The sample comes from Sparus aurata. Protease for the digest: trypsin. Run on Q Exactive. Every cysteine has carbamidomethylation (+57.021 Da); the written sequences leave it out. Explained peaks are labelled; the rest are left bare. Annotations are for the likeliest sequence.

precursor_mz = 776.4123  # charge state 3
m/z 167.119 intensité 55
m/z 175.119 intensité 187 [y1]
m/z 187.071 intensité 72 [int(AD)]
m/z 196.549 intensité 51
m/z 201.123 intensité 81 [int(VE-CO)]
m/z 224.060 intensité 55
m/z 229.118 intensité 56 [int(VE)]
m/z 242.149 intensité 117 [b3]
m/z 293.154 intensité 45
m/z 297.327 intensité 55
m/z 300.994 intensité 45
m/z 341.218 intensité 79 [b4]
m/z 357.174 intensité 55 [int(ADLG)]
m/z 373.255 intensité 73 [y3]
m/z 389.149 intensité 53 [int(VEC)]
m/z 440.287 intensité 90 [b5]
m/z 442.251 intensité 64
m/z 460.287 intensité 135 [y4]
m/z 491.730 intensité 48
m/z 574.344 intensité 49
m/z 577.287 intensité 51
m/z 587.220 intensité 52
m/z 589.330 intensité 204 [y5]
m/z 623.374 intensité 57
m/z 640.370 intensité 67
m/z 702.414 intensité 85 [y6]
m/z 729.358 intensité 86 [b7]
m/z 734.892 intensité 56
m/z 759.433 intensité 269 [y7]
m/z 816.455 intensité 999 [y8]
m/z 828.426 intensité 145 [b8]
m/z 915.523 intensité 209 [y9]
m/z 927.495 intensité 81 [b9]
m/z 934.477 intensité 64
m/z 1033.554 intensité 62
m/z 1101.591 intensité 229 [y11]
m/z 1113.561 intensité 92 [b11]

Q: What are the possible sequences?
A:
#1 AGLVVECVVADLGEVGGLESVVR: near certain, 99%

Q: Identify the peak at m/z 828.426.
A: The m/z 828.426 peak is b8, meaning the first 8 residues (AGLVVECV), charge 1+.

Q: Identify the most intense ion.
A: The peak at m/z 816.455 is the ion y8, which here means the last 8 residues (GGLESVVR), charge 1+.

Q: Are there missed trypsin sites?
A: None present.